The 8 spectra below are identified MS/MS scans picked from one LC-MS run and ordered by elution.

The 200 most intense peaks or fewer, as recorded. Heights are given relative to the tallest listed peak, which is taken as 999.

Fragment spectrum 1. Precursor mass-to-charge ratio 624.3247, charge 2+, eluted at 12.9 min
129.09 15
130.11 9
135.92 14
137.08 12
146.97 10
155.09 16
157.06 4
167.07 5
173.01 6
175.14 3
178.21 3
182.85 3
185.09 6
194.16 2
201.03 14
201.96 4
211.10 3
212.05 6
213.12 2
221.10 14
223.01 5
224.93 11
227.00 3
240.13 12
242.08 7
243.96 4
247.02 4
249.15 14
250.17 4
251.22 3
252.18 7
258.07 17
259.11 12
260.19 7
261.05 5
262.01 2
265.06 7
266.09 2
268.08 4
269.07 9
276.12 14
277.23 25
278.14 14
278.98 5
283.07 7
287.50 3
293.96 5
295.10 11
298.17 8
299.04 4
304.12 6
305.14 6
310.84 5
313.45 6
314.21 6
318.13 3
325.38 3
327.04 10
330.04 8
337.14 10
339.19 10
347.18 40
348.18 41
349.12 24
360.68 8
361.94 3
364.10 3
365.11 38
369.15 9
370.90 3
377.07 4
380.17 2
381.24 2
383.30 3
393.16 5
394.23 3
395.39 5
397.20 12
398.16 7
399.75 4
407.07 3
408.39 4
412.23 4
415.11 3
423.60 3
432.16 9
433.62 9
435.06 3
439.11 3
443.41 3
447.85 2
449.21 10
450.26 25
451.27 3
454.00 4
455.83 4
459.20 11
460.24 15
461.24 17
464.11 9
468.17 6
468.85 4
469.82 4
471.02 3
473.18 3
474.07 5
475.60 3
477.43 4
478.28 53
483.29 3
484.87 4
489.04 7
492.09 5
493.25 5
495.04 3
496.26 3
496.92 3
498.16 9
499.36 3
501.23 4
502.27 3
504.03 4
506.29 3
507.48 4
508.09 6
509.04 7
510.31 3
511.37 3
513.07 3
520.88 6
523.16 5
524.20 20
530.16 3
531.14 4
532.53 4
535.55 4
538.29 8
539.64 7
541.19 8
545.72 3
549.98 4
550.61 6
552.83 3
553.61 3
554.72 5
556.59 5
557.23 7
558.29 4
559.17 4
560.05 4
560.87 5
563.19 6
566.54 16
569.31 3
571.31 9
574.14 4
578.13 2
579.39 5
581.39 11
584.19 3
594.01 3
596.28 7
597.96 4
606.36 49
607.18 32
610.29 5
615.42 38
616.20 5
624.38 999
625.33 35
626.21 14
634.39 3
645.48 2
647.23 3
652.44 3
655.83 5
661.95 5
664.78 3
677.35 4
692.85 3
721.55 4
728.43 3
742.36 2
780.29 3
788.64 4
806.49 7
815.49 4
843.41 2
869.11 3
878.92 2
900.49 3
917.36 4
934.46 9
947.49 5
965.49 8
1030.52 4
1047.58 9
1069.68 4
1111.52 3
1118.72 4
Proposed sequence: EALQEK[+8.0142]EEQK[+8.0142]
How sure: firm, 99%
Matched peaks:
- 615.42: parent-H2O 2+
- 155.09: y1
- 201.03: b2
- 571.31: b5
- 1047.58: y8
- 934.46: y7
- 541.19: y4
- 965.49: b8
- 806.49: y6
- 283.07: y2
- 173.01: a2
- 947.49: b8-H2O
- 677.35: y5
- 412.23: y3

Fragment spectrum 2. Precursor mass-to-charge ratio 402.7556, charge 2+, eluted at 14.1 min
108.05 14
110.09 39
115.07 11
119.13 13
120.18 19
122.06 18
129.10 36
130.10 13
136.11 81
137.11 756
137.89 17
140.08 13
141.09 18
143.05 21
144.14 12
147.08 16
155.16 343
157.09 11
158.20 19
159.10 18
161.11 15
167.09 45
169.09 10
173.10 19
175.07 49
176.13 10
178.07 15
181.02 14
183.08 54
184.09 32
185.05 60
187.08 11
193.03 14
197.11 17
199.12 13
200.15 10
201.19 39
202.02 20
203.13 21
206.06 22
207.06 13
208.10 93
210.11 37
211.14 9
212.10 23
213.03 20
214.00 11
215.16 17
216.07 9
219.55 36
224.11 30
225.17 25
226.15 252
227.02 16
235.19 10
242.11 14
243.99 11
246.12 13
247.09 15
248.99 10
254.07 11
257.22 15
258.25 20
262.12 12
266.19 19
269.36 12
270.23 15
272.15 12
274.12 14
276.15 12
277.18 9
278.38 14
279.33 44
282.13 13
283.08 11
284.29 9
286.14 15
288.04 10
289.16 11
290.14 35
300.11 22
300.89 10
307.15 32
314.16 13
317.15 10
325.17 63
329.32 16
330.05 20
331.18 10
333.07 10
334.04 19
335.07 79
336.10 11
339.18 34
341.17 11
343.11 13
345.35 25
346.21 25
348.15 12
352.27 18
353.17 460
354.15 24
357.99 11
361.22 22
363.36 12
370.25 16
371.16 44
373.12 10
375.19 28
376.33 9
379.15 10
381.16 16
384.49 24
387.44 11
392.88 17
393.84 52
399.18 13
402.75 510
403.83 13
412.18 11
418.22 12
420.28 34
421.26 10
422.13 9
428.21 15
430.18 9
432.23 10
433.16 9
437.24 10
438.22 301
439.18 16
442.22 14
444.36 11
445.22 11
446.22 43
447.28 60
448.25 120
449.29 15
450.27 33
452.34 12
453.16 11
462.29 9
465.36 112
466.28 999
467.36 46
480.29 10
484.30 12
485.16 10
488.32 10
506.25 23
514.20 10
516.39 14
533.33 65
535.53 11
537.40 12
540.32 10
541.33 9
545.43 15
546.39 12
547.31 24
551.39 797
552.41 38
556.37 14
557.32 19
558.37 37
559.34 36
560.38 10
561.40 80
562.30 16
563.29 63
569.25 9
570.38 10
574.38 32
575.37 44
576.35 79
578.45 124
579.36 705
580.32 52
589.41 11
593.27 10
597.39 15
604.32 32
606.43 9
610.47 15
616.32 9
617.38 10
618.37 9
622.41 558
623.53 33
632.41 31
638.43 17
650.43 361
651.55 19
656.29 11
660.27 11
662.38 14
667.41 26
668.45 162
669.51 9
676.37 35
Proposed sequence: R[+10.0083]GEIIAK[+8.0142]
How sure: firm, 99%
Matched peaks:
- 466.28: b4
- 137.11: y1-H2O
- 579.36: b5
- 353.17: b3
- 650.43: b6
- 155.16: y1
- 226.15: y2
- 448.25: b4-H2O
- 208.10: y2-H2O
- 561.40: b5-H2O
- 325.17: a3
- 580.32: b5 M+1
- 467.36: b4 M+1
- 339.18: y3
- 632.41: b6-H2O
- 224.11: b2
- 354.15: b3 M+1
- 206.06: b2-H2O
- 651.55: b6 M+1
- 562.30: b5-H2O M+1
- 449.29: b4-H2O M+1

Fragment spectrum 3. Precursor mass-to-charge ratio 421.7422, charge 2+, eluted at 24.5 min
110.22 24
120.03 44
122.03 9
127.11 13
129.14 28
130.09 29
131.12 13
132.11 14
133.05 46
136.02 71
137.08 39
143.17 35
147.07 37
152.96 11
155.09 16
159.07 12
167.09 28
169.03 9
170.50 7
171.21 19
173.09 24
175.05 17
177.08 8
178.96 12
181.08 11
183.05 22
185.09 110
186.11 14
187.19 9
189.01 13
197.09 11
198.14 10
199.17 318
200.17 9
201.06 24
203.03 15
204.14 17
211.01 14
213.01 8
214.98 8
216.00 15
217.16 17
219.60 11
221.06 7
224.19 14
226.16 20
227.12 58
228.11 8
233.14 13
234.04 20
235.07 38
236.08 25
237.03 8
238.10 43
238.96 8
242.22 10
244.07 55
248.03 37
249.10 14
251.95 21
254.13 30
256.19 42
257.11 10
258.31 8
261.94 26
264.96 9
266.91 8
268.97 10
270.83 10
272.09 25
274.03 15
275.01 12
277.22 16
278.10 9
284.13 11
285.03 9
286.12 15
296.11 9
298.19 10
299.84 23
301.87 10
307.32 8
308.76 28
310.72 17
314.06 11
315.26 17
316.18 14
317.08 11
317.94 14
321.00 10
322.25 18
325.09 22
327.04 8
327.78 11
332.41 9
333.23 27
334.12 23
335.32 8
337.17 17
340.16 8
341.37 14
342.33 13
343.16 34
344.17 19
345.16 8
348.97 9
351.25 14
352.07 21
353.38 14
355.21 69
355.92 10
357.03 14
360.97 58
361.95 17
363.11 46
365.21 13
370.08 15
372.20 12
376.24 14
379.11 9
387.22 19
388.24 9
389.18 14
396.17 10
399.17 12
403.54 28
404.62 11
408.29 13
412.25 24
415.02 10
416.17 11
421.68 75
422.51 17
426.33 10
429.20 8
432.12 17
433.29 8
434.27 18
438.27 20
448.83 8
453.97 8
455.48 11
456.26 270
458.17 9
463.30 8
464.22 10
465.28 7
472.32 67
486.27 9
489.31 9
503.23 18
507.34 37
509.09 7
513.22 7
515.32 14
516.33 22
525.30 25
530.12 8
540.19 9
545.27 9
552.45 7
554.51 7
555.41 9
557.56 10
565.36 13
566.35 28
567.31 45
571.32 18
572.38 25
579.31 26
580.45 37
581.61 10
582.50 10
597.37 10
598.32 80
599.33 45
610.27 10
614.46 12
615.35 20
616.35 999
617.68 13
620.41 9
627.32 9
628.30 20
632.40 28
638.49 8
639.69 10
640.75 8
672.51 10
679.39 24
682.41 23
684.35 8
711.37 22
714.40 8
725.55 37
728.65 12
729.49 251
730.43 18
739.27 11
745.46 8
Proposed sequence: LLC[+57.0215]TVAR[+10.0083]
How sure: firm, 99%
Matched peaks:
- 616.35: y5
- 199.17: a2
- 456.26: y4
- 729.49: y6
- 185.09: y1
- 598.32: y5-H2O
- 355.21: y3
- 227.12: b2
- 238.10: y2-H2O
- 256.19: y2
- 167.09: y1-H2O
- 711.37: y6-H2O
- 438.27: y4-H2O
- 730.43: y6 M+1

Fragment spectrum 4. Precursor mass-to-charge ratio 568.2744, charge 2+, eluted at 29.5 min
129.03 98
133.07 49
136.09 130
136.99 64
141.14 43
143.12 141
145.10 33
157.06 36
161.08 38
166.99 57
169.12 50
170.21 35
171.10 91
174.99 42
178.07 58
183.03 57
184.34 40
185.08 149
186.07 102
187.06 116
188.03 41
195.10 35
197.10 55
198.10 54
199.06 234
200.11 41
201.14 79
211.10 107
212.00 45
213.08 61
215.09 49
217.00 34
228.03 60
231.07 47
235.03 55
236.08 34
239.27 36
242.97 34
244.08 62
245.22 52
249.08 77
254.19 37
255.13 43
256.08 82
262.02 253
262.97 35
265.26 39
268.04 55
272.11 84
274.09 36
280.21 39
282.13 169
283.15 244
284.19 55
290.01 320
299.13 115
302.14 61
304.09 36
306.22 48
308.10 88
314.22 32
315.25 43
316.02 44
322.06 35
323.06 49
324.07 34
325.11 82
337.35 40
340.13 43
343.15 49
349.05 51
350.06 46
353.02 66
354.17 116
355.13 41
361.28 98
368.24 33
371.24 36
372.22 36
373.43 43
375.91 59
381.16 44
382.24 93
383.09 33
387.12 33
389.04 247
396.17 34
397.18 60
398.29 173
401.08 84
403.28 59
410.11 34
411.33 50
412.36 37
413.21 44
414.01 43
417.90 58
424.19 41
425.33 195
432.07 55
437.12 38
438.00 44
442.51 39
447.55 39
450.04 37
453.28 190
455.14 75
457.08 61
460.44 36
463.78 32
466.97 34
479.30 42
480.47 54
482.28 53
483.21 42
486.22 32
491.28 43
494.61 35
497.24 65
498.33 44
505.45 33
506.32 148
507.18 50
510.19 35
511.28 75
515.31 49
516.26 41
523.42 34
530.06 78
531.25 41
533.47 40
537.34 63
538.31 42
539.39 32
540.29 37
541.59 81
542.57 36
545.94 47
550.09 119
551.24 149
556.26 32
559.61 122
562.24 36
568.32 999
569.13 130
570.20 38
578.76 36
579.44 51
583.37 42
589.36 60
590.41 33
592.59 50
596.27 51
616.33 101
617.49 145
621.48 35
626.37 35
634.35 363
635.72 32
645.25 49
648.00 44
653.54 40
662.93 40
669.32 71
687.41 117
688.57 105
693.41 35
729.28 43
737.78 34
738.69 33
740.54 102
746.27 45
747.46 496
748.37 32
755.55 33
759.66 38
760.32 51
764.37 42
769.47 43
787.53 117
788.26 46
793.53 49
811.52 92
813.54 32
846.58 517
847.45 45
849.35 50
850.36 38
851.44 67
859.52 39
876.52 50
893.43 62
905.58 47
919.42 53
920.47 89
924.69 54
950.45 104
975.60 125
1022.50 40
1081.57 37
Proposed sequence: C[+57.0215]EVLQYSAR[+10.0083]
How sure: firm, 99%
Matched peaks:
- 846.58: y7
- 747.46: y6
- 634.35: y5
- 290.01: b2
- 262.02: a2
- 389.04: b3
- 185.08: y1
- 506.32: y4
- 136.09: imm Y
- 975.60: y8
- 559.61: parent-H2O 2+
- 361.28: a3
- 272.11: b2-H2O
- 256.08: y2
- 507.18: y4 M+1
- 133.07: a1
- 343.15: y3
- 793.53: b6
- 847.45: y7 M+1
- 371.24: b3-H2O
- 748.37: y6 M+1

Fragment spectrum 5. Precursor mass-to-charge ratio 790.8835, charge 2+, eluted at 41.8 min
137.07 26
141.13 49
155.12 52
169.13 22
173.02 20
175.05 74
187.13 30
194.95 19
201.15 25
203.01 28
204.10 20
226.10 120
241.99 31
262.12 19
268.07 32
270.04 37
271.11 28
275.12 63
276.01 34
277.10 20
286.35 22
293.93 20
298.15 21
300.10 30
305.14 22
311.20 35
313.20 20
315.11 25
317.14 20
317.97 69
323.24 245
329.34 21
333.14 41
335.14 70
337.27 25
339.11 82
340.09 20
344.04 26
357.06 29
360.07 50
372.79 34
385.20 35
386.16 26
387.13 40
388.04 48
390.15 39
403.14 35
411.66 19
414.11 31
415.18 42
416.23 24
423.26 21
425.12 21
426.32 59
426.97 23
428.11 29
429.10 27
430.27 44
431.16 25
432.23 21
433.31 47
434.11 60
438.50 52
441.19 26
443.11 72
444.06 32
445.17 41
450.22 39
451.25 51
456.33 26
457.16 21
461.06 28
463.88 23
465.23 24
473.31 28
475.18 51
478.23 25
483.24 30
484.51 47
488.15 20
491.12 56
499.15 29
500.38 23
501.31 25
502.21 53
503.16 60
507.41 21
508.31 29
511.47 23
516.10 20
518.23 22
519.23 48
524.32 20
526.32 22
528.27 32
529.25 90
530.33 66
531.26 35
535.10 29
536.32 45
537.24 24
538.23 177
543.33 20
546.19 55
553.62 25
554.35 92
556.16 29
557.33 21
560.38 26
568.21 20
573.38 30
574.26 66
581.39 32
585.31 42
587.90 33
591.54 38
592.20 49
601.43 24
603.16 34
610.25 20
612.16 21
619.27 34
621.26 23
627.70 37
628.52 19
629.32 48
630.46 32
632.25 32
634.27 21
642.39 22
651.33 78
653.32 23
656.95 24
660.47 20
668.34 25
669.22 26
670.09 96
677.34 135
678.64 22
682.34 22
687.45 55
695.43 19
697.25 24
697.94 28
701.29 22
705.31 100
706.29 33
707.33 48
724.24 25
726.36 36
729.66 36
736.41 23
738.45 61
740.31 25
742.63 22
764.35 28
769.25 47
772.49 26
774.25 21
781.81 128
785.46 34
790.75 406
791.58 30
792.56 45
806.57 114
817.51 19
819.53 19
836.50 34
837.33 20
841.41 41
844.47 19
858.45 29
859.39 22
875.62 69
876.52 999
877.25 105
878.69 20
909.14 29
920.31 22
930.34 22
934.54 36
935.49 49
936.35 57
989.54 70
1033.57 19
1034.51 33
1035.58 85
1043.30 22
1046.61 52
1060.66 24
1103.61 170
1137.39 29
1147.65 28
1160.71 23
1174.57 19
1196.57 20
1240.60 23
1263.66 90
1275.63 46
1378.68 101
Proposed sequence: MADC[+57.0215]GGLPQISQPAK[+8.0142]
How sure: firm, 99%
Matched peaks:
- 876.52: y8
- 323.24: y3
- 538.23: y5
- 1103.61: y11
- 677.34: a7
- 781.81: parent-H2O 2+
- 226.10: y2
- 1378.68: y13
- 705.31: b7
- 1263.66: y12
- 651.33: y6
- 175.05: a2
- 989.54: y9
- 574.26: b6-H2O
- 155.12: y1
- 1046.61: y10
- 451.25: y4
- 592.20: b6
- 706.29: b7 M+1
- 300.10: b3-H2O
- 535.10: b5
- 858.45: y8-H2O
- 203.01: b2
- 930.34: b9

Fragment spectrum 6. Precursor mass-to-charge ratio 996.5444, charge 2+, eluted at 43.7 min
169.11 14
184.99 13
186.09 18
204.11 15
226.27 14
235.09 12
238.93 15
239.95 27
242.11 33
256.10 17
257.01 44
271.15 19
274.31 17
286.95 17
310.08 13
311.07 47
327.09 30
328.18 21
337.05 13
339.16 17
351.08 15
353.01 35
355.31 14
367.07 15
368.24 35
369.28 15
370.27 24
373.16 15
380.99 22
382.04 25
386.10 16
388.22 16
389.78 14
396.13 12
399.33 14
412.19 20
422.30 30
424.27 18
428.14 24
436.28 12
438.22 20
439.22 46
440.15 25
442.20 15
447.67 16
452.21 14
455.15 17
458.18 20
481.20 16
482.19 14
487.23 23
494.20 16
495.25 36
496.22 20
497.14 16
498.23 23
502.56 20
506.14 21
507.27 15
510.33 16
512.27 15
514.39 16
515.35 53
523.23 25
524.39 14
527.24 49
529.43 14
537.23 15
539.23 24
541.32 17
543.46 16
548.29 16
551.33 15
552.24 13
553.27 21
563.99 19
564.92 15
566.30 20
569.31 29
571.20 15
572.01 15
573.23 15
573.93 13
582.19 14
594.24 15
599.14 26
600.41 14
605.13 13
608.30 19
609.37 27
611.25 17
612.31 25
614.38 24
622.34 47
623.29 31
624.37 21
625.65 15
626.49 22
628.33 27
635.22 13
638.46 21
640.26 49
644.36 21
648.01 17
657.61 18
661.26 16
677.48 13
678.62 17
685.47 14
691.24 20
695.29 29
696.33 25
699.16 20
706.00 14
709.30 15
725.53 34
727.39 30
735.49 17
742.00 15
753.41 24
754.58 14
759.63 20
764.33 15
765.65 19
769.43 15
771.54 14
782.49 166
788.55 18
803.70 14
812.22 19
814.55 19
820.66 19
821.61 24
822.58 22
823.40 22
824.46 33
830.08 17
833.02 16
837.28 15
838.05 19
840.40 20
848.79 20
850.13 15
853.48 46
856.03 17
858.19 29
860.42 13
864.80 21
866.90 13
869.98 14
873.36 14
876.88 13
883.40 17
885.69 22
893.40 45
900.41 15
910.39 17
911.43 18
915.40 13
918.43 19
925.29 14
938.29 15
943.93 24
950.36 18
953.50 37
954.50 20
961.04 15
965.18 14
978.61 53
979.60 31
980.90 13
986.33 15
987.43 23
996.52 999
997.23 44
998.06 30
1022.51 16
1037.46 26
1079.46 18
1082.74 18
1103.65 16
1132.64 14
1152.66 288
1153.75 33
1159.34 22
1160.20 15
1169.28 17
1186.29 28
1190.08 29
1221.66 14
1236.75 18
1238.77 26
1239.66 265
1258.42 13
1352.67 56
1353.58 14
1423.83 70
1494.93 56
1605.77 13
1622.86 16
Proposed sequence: LQQQAALSPTTAPAVSSVSK[+8.0142]
How sure: firm, 99%
Matched peaks:
- 1152.66: y12
- 1239.66: y13
- 782.49: y8
- 1423.83: y15
- 1494.93: y16
- 1352.67: y14
- 515.35: y5
- 640.26: b6
- 622.34: b6-H2O
- 853.48: y9
- 1153.75: y12 M+1
- 569.31: b5
- 612.31: a6
- 614.38: y6
- 370.27: b3
- 753.41: b7
- 428.14: y4
- 498.23: b4
- 840.40: b8
- 735.49: b7-H2O
- 541.32: a5
- 481.20: b4-NH3
- 1622.86: y17
- 551.33: b5-H2O
- 1221.66: y13-H2O
- 1353.58: y14 M+1
- 754.58: b7 M+1
- 685.47: y7

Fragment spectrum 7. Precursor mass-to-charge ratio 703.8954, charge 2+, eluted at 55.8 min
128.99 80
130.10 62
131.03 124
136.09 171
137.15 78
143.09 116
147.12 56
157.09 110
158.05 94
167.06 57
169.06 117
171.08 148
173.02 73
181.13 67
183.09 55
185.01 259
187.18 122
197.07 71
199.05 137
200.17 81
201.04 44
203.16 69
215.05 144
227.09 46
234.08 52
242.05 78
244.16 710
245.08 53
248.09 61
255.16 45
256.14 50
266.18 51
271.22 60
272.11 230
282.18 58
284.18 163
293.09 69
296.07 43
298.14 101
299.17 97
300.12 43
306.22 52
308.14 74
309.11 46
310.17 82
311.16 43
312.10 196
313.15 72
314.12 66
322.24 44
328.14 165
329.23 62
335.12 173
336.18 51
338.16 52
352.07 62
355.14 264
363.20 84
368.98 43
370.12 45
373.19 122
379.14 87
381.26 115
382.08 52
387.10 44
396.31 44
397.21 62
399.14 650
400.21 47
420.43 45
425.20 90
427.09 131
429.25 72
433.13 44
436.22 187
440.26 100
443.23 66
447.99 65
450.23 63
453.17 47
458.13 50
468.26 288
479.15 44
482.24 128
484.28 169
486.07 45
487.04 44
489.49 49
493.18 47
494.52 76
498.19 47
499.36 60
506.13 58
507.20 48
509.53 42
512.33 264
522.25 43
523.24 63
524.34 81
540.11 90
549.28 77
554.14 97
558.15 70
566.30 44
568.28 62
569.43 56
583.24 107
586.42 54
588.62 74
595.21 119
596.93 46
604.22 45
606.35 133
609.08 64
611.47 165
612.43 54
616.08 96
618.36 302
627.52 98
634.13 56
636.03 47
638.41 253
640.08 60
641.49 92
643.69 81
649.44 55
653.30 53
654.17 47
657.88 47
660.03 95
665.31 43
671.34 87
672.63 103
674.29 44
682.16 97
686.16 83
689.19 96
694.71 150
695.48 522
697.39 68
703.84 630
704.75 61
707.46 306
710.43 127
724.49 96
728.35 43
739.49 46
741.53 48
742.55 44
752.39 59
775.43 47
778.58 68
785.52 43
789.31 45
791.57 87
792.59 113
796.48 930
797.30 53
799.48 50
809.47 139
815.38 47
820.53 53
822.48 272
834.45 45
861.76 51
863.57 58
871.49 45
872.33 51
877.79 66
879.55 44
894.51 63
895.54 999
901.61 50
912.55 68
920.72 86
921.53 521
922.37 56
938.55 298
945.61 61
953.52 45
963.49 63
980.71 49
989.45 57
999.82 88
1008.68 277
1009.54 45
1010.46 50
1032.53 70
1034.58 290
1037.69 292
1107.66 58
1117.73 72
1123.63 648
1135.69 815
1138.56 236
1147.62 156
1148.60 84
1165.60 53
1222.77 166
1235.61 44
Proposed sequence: SPVDIVTGGISPVR[+10.0083]
How sure: firm, 99%
Matched peaks:
- 895.54: y9
- 796.48: y8
- 399.14: b4
- 1123.63: y11
- 921.53: b10-H2O
- 468.26: y4
- 1008.68: y10
- 512.33: b5
- 185.01: b2 or y1
- 638.41: y6
- 484.28: a5
- 1222.77: y12
- 611.47: b6
- 284.18: b3 or y2
- 381.26: y3
- 157.09: a2
- 922.37: b10-H2O M+1
- 612.43: b6 M+1
- 797.30: y8 M+1
- 256.14: a3
- 400.21: b4 M+1
- 1009.54: y10 M+1

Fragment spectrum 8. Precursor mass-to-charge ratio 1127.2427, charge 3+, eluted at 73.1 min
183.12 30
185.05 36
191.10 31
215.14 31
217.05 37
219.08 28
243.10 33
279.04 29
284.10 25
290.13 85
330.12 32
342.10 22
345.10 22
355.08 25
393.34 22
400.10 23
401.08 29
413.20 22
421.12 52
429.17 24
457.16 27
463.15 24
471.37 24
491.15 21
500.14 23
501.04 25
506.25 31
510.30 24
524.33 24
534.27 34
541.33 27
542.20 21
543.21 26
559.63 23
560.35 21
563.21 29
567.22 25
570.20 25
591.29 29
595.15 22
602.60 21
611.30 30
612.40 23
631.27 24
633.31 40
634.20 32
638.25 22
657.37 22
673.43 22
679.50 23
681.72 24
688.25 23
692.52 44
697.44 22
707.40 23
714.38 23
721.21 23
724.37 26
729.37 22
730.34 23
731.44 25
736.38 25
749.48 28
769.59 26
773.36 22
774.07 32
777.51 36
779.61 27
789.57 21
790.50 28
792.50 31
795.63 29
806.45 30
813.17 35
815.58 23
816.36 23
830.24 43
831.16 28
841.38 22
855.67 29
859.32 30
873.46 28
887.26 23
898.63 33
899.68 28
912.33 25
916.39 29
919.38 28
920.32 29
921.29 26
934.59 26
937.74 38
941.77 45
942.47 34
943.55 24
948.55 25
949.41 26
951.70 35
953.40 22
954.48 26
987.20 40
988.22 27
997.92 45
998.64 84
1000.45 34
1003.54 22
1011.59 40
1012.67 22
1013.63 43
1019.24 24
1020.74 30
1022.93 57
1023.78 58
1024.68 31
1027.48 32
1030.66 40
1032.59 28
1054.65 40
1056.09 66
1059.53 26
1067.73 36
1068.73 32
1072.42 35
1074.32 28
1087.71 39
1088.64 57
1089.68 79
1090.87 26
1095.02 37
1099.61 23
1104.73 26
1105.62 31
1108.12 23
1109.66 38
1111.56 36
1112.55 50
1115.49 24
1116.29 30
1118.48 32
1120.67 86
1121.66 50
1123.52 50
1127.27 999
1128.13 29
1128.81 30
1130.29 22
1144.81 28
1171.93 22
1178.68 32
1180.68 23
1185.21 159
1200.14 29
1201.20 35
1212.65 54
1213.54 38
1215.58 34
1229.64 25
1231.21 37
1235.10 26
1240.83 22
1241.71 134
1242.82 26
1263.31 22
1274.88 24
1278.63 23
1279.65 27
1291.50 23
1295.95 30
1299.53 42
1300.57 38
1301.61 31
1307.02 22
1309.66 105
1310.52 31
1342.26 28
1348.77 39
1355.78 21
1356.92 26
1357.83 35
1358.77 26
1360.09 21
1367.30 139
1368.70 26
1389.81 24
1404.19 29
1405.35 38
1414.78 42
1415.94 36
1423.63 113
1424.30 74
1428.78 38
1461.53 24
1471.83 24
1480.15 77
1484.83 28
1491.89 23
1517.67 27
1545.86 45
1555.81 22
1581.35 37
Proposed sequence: AFAMIIDK[+8.0142]LEEDISSSMTNSTAASR[+10.0083]PPVTLR[+10.0083]
How sure: firm, 99%
Matched peaks:
- 1185.21: y22 2+
- 1367.30: y25 2+
- 1241.71: y23 2+
- 1423.63: y26 2+
- 1309.66: y24 2+
- 1120.67: y21 2+
- 290.13: b3
- 998.64: y19 2+
- 1480.15: y27 2+
- 1056.09: y20 2+
- 421.12: b4
- 1123.52: b10-NH3
- 1545.86: y28 2+
- 692.52: y6
- 1011.59: b9
- 1087.71: y10
- 1581.35: y29 2+
- 185.05: y1
- 534.27: b5
- 219.08: b2
- 1389.81: y13
- 1012.67: b9 M+1

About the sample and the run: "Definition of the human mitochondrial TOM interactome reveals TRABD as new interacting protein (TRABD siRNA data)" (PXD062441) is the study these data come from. The sample comes from Homo sapiens. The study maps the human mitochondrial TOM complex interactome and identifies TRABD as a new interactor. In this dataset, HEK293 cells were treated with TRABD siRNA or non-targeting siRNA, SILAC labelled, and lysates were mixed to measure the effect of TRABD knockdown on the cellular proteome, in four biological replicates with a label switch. Sample conditions: strain: HEK293 Flp-In T-REx; material: whole cell lysate; medium: SILAC DMEM high glucose with 10% dialyzed FBS; time: 72 h after siRNA transfection; silac mix: TRABD siRNA versus non-targeting siRNA. The sample was digested using trypsin. Precursors were fragmented using HCD; instrument: Orbitrap Ascend. Fragment tolerance: 0.5 m/z.